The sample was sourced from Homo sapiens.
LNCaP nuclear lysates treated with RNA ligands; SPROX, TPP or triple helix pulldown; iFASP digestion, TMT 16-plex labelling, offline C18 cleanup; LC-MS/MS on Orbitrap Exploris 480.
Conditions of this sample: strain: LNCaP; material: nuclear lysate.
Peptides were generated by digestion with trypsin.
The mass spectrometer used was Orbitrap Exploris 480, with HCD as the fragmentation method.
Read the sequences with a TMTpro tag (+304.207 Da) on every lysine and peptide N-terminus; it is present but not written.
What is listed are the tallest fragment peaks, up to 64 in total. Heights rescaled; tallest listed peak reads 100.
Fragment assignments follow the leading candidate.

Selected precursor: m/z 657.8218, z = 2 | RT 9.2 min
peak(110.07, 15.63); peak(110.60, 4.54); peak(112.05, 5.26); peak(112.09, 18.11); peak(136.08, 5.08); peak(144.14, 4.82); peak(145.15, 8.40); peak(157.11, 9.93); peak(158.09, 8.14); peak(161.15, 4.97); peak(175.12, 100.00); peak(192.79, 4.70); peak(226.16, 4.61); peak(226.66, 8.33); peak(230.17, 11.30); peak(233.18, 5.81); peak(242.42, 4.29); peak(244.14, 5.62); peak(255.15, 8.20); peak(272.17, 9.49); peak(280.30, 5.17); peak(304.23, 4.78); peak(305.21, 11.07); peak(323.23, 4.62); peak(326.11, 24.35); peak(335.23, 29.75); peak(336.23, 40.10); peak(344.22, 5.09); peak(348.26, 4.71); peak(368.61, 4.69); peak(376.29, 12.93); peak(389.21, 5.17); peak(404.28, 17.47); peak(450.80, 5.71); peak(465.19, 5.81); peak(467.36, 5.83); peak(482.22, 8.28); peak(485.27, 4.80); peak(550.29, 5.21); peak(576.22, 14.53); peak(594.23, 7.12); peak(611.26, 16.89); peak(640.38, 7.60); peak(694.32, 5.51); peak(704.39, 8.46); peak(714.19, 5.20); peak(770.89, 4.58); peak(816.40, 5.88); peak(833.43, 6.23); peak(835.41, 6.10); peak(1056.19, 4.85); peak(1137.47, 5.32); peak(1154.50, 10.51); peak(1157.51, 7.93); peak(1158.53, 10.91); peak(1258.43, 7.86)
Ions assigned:
mz,ion
175.12,y1 +R
326.11,y2 +C(+47.98)
482.22,y3 +R
611.26,y4 +E
404.28,b1 +V
704.39,b4 +AND
833.43,b5 +E
157.11,y1-H2O
158.09,y1-NH3
465.19,y3-NH3
594.23,y4-NH3
816.40,b5-NH3
376.29,a1
112.09,imm R-NH3
305.21,cleaved tag
Match: VANDERC(+47.98)R - highly likely, 90%
Modifications: trioxidation on C7
Calculated mass: 1313.6319 Da
Explained intensity: 44%
Cleavages seen: 5 of 7
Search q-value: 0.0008
Source protein: Cleavage and polyadenylation specificity factor subunit 7 (CPSF7, Q8N684)
Precursor neutral mass: 1313.629 Da
Residues the ladder does not order: A2-D4